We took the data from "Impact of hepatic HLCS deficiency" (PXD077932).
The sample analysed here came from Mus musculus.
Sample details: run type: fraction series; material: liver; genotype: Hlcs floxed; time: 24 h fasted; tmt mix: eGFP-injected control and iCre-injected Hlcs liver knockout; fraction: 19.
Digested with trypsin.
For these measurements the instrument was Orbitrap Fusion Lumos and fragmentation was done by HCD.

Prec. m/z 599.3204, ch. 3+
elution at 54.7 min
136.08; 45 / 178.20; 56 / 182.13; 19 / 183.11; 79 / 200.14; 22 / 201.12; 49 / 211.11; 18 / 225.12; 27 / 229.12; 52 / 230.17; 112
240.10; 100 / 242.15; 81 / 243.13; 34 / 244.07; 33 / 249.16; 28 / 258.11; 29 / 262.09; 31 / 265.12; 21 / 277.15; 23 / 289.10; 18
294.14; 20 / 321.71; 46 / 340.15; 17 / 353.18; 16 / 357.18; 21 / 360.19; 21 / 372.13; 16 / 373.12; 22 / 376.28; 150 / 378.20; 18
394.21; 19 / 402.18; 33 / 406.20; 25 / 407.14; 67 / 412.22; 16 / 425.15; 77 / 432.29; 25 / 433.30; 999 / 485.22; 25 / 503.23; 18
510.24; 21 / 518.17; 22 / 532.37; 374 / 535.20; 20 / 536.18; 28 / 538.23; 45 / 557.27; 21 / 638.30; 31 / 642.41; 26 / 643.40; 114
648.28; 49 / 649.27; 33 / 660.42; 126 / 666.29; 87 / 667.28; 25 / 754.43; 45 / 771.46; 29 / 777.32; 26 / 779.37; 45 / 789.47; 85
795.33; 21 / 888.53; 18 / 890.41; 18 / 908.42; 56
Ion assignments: 376.28: y1 | 433.30: y2 | 532.37: y3 | 660.42: y4 | 789.47: y5 | 888.53: y6 | 242.15: b2 | 402.18: b3 | 503.23: b4 | 666.29: b5 | 779.37: b6 | 908.42: b7 | 642.41: y4-H2O | 643.40: y4-NH3 | 771.46: y5-H2O | 225.12: b2-NH3 | 485.22: b4-H2O | 648.28: b5-H2O | 649.27: b5-NH3 | 890.41: b7-H2O | 638.30: a5 | 201.12: int EV-CO | 211.11: int EV-H2O | 229.12: int EV | 240.10: int EQ-H2O | 243.13: int IE | 244.07: int C[Carbamidomethyl]T-H2O | 249.16: int YI-CO | 258.11: int EQ | 262.09: int C[Carbamidomethyl]T | 265.12: int TY | 277.15: int YI | 289.10: int QC[Carbamidomethyl] | 357.18: int VEQ | 360.19: int TYI-H2O | 378.20: int TYI | 406.20: int YIE | 407.14: int C[Carbamidomethyl]TY-H2O | 425.15: int C[Carbamidomethyl]TY | 538.23: int C[Carbamidomethyl]TYI | 136.08: imm. Y | 230.17: intact tag
Top candidate: LQC[Carbamidomethyl]TYIEVEQVGK[TMT6plex] (high)
Chemical formula: C76[13C]4H131N18[15N]O25S; Monoisotopic mass: 1794.9389 Da; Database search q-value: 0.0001; Protein: Secernin-2 (Scrn2, Q8VCA8); Position in protein: 57-69; Taxon: Mus musculus